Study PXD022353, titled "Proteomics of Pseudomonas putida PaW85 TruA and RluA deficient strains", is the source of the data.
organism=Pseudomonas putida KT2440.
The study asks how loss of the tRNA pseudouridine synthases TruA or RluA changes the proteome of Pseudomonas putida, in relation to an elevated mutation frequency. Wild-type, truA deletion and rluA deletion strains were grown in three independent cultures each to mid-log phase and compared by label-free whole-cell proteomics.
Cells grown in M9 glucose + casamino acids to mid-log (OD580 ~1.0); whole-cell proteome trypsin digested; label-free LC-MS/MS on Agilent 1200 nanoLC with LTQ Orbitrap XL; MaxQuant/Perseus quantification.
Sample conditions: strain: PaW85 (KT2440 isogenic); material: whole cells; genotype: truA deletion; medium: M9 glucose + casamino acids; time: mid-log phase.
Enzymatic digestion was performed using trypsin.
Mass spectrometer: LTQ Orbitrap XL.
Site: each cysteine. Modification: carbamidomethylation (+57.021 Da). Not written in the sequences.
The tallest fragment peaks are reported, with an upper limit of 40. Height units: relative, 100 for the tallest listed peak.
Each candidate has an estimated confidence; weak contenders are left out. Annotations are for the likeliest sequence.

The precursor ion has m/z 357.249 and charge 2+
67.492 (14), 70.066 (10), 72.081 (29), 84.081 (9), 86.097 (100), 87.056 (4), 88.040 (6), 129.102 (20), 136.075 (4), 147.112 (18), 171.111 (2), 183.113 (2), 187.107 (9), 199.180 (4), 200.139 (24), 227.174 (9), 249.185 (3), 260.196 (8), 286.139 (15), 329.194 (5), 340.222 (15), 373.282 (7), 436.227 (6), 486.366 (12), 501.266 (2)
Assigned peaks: y1 +K = 147.112; y2 +L = 260.196; y3 +L = 373.282; b2 +AV = 171.111; y1-H2O = 129.102; LL-CO internal = 199.180; LL internal = 227.174; imm(V) = 72.081; imm(K-NH3) = 84.081; imm(L/I) = 86.097
Possible identities: {"AVLGLLK": "doubtful, 25%", "AVGLLLK": "doubtful, 25%", "VGAILLK": "doubtful, 5%"}
Precursor neutral mass: 712.483 Da